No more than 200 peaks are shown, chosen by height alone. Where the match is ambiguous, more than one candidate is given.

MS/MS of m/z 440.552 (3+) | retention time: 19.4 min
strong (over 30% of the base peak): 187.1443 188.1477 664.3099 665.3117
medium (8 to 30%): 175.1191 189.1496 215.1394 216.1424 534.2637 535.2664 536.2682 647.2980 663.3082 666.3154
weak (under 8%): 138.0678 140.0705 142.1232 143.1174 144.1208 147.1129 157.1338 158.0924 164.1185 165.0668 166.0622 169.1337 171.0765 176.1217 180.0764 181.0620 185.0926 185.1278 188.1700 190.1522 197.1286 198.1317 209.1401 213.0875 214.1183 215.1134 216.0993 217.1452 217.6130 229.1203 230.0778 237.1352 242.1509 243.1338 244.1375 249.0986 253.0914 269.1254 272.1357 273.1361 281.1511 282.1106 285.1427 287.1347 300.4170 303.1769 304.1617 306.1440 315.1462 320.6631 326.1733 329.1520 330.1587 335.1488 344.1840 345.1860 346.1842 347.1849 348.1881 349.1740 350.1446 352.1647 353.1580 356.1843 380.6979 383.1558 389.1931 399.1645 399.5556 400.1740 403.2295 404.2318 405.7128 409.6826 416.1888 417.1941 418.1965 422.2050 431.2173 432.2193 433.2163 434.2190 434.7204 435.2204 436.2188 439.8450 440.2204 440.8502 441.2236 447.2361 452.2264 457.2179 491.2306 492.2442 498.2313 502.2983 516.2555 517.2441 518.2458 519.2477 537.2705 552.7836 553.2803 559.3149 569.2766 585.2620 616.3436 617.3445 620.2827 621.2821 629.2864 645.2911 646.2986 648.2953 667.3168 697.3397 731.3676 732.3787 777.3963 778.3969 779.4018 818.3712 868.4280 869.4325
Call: SQHVHDGGVVER
Posterior probability: 0.90
Bonds covered: 10 of 11
Labelled peaks: 175.12 = y1 | 434.22 = b4-18 | 616.34 = y6 | 403.23 = y3 | 731.37 = y7 | 868.43 = y8 | 158.09 = y1-17 | 869.43 = y8 iso1 | 304.16 = y2 | 176.12 = y1 iso1 | 353.16 = b3 | 559.31 = y5 | 216.10 = b2 | 617.34 = y6 iso1 | 409.68 = b8^2 | 502.30 = y4 | 404.23 = y3 iso1 | 552.78 = y10^2 | 553.28 = y10^2 iso1 | 335.15 = b3-18 | 287.13 = y2-17 | 452.23 = b4 | 217.61 = b4-18^2

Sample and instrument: The sample under study is from Bombyx mori. Sample details: material: whole animal; time: egg, freshly laid (white); stage: egg. Digestion was done with trypsin. The instrument was Orbitrap Exploris 480, and the fragmentation method was HCD.